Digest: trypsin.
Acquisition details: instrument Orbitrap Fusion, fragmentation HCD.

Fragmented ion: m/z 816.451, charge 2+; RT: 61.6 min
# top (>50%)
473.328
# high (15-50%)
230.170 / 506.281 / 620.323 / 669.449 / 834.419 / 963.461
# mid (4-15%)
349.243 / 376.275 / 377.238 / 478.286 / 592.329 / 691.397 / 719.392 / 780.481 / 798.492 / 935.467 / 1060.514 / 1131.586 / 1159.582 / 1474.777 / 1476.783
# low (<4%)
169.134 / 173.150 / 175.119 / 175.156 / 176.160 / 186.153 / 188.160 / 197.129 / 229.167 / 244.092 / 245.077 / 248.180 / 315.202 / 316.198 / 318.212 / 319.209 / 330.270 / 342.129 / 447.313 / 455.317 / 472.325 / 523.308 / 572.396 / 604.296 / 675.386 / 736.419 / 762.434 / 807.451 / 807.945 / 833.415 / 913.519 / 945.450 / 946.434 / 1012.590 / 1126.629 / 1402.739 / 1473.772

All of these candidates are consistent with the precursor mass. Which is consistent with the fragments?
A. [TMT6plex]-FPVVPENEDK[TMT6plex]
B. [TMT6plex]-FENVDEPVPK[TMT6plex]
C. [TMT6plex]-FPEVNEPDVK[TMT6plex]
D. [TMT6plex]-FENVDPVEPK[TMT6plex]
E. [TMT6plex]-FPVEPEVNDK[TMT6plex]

B
Ion types: b and y; matched: 2 for A, 16 for B, 2 for C, 12 for D and 2 for E.

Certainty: fairly high
Matched peaks: int PV-CO at 169.134 | int PV at 197.129 | whole tag at 230.170 | int EN at 244.092 | int DE at 245.077 | int DEP at 342.129 | a1 at 349.243 | y1 at 376.275 | b1 at 377.238 | y2-H2O at 455.317 | y2 at 473.328 | a2 at 478.286 | b2 at 506.281 | y3 at 572.396 | a3 at 592.329 | b3 at 620.323 | y4 at 669.449 | a4 at 691.397 | b4 at 719.392 | y5-H2O at 780.481 | y5 at 798.492 | precursor-H2O++ at 807.451 | precursor-NH3++ at 807.945 | b5 at 834.419 | y6 at 913.519 | a6 at 935.467 | b6-H2O at 945.450 | b6-NH3 at 946.434 | b6 at 963.461 | y7 at 1012.590 | b7 at 1060.514 | y8 at 1126.629 | a8 at 1131.586 | b8 at 1159.582